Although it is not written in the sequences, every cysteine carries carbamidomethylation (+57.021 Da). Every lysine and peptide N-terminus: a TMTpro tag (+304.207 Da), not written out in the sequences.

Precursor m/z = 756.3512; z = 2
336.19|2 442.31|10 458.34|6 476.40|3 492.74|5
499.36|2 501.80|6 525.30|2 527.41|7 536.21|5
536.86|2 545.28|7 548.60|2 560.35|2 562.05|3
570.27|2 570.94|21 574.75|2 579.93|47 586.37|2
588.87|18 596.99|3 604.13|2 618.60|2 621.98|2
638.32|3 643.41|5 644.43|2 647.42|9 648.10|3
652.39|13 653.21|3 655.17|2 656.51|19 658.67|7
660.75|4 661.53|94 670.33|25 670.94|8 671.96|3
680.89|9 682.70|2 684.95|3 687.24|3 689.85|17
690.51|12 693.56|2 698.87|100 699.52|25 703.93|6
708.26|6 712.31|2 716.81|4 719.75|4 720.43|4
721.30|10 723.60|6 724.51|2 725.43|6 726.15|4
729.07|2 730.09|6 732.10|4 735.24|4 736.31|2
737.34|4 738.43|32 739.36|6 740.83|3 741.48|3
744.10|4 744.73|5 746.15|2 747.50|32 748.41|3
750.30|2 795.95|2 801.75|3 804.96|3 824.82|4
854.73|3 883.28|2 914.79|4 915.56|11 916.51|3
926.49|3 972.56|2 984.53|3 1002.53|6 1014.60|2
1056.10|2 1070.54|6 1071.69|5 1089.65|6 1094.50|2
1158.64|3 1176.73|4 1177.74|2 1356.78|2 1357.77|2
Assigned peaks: 336.19 y3, 725.43 y7, 926.49 y10, 1070.54 y12, 442.31 b1, 499.36 b2, 586.37 b3, 643.41 b4, 915.56 b7, 1002.53 b8, 1089.65 b9, 1176.73 b10, 588.87 b10++, 670.33 b11++, 698.87 b12++, 984.53 b8-H2O, 1158.64 b10-H2O, 579.93 b10-H2O++, 661.53 b11-H2O++, 747.50 p-H2O++, 644.43 b4 M+1, 916.51 b7 M+1, 1177.74 b10 M+1
Candidate sequences:
1. HGSGSGQSSSYGP (0.99)
Mods: only the fixed ones | Elemental formula: C56[13C]7H95N17[15N]2O24 | Calculated monoisotopic mass: 1510.6973 Da | Precursor mass error: -6.2 ppm | Matched intensity: 50% | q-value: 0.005 | Observed mass: 1510.688 Da | Cleavage: one end was not made by the enzyme | Order not shown by the fragments: S5-G6

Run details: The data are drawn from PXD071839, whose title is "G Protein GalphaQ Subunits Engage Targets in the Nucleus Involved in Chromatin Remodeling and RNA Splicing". The biological material was derived from Homo sapiens. Biotin labeling (500 µM, 1 h), streptavidin pulldown, on-bead trypsin digestion, TMT10plex labeling, high-pH reversed-phase fractionation into 8 fractions; nano-LC C18 on Orbitrap Fusion with multinotch SPS-MS3; Proteome Discoverer 2.4. Sample details: strain: HEK293A; material: cells; extract: streptavidin pulldown of biotinylated proteins; multiplexed conditions: Galphaq(Q209L)-TurboID, Galphaq(wild type)-TurboID, TurboID-CaaX control. Protein digestion was performed with trypsin. The spectra come from Orbitrap Fusion, and fragmentation was by CID. Low-resolution MS/MS; allow 0.5 m/z on fragment masses.